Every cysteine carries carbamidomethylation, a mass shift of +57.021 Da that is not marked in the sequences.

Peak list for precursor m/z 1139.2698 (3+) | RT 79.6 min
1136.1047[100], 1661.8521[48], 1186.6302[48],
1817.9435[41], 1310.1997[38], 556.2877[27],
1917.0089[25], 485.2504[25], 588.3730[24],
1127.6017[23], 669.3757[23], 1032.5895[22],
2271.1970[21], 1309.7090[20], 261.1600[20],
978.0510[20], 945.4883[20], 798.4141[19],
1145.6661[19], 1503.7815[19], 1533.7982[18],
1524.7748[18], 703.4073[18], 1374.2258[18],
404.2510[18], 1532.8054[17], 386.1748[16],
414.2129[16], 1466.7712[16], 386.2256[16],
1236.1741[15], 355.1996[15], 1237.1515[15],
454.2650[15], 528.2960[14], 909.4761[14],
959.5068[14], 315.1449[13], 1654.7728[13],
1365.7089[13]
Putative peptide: AVGWAALEFVTPGTVVGVGTGSTASHFIDALGSIK
Reliability: fairly confident
Other contenders: n/a
Theoretical neutral mass: 3414.7824 Da; Precursor error: +1.5 ppm; Explained intensity: 79%; Cleavages seen: 15 of 34; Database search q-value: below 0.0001; From protein: Ribose-5-phosphate isomerase A (rpiA, Q7N189); Location: 9-43; Species: Photorhabdus laumondii; Neutral mass: 3414.788 Da
Assigned peaks:
1136.1047[100] <y24^2+>, 1661.8521[48] <y17>, 1186.6302[48] <y25^2+>,
1817.9435[41] <y19>, 1310.1997[38] <y27^2+ isotope>, 556.2877[27] <b6>,
1917.0089[25] <y20>, 485.2504[25] <b5>, 588.3730[24] <y6>,
1127.6017[23] <b11-18>, 669.3757[23] <b7>, 1032.5895[22] <none>,
2271.1970[21] <y24>, 1309.7090[20] <y27^2+>, 261.1600[20] <internal-FI>,
978.0510[20] <none>, 945.4883[20] <b9>, 798.4141[19] <b8>,
1145.6661[19] <none>, 1503.7815[19] <y15>, 1533.7982[18] <none>,
1524.7748[18] <none>, 703.4073[18] <y7>, 1374.2258[18] <y28^2+>,
404.2510[18] <y4>, 1532.8054[17] <none>, 386.1748[16] <none>,
414.2129[16] <b4>, 1466.7712[16] <none>, 386.2256[16] <a4>,
1236.1741[15] <y26^2+>, 355.1996[15] <internal-VTPG>, 1237.1515[15] <none>,
454.2650[15] <internal-PGTVV>, 528.2960[14] <a6>, 909.4761[14] <y19^2+>,
959.5068[14] <none>, 315.1449[13] <internal-GWA>, 1654.7728[13] <none>,
1365.7089[13] <y28-17^2+>

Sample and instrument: The sample analysed here came from Photorhabdus laumondii. Peptides were generated by digestion with trypsin. MS/MS acquired on Q Exactive.